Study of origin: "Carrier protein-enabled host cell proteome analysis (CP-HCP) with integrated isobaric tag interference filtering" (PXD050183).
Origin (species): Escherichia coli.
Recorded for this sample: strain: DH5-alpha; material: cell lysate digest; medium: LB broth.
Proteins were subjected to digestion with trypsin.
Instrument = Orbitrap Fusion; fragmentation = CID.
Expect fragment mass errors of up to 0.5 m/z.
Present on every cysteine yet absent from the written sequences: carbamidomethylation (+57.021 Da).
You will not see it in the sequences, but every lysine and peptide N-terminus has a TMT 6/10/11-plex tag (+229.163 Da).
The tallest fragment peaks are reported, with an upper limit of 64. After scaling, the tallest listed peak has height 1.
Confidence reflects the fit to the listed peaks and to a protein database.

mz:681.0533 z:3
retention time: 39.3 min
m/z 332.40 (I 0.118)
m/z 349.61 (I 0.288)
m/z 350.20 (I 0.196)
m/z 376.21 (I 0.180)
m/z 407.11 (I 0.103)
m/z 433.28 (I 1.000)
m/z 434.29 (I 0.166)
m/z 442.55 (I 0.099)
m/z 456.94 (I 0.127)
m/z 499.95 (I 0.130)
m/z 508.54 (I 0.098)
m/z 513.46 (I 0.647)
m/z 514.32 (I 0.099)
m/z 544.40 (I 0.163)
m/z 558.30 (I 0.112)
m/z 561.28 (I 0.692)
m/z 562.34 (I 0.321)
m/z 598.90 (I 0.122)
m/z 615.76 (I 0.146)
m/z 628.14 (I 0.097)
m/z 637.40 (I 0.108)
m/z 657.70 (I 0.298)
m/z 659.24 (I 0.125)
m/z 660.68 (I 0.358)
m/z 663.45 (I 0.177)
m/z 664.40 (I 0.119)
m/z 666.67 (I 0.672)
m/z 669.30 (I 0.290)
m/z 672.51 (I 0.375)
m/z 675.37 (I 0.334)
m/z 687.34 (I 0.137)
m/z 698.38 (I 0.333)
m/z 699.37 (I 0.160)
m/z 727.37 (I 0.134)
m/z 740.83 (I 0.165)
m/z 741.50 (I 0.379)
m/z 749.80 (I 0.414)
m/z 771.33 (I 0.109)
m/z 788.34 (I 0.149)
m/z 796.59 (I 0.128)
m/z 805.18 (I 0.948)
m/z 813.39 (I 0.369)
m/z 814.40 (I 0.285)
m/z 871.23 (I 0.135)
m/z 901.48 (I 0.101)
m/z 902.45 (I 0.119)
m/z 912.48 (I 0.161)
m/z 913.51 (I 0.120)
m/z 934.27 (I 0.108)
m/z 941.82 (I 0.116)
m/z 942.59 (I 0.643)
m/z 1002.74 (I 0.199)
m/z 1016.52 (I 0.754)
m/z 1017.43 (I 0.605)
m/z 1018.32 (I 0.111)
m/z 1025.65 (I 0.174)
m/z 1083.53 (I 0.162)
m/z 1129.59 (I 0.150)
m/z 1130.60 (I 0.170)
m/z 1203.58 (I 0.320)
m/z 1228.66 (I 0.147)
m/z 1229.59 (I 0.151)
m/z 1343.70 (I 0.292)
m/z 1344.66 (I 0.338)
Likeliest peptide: ASLGETIDIVDHQGK (confident, 99%)
Mods: only the fixed ones
Calculated mass: 2040.1257 Da
Error: +6.0 ppm
Explained intensity: 56%
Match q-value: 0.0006
Neutral mass: 2040.138 Da
Order not shown by the fragments: S2-G4
Annotation:
376.21,y1
433.28,y2
561.28,y3
698.38,y4
813.39,y5
912.48,y6
456.94,y6(2+)
1025.65,y7
513.46,y7(2+)
871.23,y14(2+)
558.30,b4
687.34,b5
788.34,b6
901.48,b7
1016.52,b8
1129.59,b9
1228.66,b10
1343.70,b11
672.51,b11(2+)
740.83,b12(2+)
805.18,b13(2+)
499.95,b8-H2O(2+)
663.45,b11-H2O(2+)
771.33,y12(2+) or b6-NH3
675.37,p-H2O(3+)
434.29,y2 isotope
562.34,y3 isotope
699.37,y4 isotope
913.51,y6 isotope
1017.43,b8 isotope